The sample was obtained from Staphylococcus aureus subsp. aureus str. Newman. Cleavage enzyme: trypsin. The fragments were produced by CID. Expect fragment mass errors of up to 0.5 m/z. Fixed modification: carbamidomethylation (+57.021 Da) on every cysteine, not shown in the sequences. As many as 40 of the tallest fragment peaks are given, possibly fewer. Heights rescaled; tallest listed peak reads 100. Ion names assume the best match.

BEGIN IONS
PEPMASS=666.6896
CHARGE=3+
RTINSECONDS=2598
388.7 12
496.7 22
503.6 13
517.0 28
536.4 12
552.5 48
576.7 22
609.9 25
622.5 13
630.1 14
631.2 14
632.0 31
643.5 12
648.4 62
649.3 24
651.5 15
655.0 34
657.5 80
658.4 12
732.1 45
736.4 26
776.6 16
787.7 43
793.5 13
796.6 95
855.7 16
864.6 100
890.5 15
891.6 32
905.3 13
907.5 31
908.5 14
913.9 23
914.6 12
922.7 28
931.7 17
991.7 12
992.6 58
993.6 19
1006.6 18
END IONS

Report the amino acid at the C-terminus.
Lysine (K)

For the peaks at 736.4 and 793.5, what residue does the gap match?
Between the peaks lies a gap of 57.1, matching glycine (G), for which the residue mass is 57.0.

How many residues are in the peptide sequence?
18 residues in total.

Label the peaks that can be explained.
536.4 (b(5)), 576.7 (y(15)+++), 632.0 (y(11)++), 732.1 (y(13)++), 736.4 (b(7)), 776.6 (y(6)), 793.5 (b(8)), 796.6 (y(14)++), 855.7 (y(15)-H2O++), 864.6 (y(15)++), 891.6 (y(7)), 907.5 (b(9)), 908.5 (b(9) isotope), 922.7 (b(17)++), 992.6 (y(8)), 993.6 (y(8) isotope), 1006.6 (b(10))

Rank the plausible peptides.
GNVK[Label:13C(6)15N(2)]ETVGNVTDNK[Label:13C(6)15N(2)]ELEK[Label:13C(6)15N(2)]
P(correct): 0.99

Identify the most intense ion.
Ion y(15)++ is the peak at m/z 864.6: the last 15 residues (KETVGNVTDNKELEK), charge 2+.

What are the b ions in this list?
b5, b7, b8, b9, b10 and b17.